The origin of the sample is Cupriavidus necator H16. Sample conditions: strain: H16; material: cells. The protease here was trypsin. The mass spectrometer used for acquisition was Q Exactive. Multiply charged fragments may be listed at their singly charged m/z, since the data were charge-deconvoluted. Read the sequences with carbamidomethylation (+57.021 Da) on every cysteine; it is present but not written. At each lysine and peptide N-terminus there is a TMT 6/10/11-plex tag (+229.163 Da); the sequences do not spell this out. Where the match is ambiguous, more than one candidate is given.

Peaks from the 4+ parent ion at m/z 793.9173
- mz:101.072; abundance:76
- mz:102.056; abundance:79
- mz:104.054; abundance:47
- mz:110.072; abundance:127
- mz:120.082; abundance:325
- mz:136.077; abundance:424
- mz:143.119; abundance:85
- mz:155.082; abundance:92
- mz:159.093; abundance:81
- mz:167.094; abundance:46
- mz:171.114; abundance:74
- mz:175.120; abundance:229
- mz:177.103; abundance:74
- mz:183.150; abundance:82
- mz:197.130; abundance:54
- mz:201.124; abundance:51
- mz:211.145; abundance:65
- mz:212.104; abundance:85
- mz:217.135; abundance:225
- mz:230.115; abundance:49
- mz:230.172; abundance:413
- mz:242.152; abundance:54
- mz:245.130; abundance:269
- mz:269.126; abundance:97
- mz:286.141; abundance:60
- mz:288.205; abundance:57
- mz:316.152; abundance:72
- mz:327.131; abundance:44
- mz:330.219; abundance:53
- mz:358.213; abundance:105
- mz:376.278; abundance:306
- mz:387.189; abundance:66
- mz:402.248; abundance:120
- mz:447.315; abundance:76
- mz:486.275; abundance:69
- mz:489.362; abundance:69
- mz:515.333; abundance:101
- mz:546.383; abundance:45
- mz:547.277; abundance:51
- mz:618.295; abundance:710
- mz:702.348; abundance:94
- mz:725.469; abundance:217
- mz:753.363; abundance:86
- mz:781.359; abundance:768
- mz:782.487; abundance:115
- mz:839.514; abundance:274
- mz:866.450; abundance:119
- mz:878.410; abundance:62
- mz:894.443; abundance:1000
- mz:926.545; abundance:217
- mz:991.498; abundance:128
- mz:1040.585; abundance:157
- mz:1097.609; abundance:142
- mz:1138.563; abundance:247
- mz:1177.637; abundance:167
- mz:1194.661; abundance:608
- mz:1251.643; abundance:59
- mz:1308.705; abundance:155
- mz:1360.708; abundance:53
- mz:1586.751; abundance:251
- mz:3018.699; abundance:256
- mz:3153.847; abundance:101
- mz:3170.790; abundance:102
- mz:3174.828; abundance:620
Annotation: immonium Q (101.072), immonium F (120.082), immonium Y (136.077), int. VA-CO (143.119), int. PG (155.082), int. VA (171.114), y1 (175.120), int. LP-CO (183.150), int. LP (211.145), int. NP (212.104), int. PF-CO (217.135), int. QT (230.115), tag ion (230.172), int. IQ (242.152), int. PF (245.130), int. NPG (269.126), int. DVA (286.141), y2 (288.205), int. TDV (316.152), int. LPF (358.213), int. TDVA (387.189), y3 (402.248), int. PFIQ (486.275), y4 (515.333), b4 (618.295), int. PFIQTD (702.348), y6 (725.469), a5 (753.363), b5 (781.359), y7 (782.487), y8 (839.514), a6 (866.450), b6 (894.443), y9 (926.545), b7 (991.498), y10 (1040.585), y11 (1097.609), b8 (1138.563), y12-NH3 (1177.637), y12 (1194.661), b9 (1251.643), y13 (1308.705)
Best candidate: DTGDYLPFIQTDVAVNPGNSGGPLINLR - 0.99
Mods: only the fixed ones; Elemental formula: C138[13C]4H223N36[15N]O45; Calculated monoisotopic mass: 3171.6403 Da; Mass error: -0.1 ppm; Source protein: Probable periplasmic serine endoprotease DegP-like (H16_A2560, Q0K8M8); Organism: Cupriavidus necator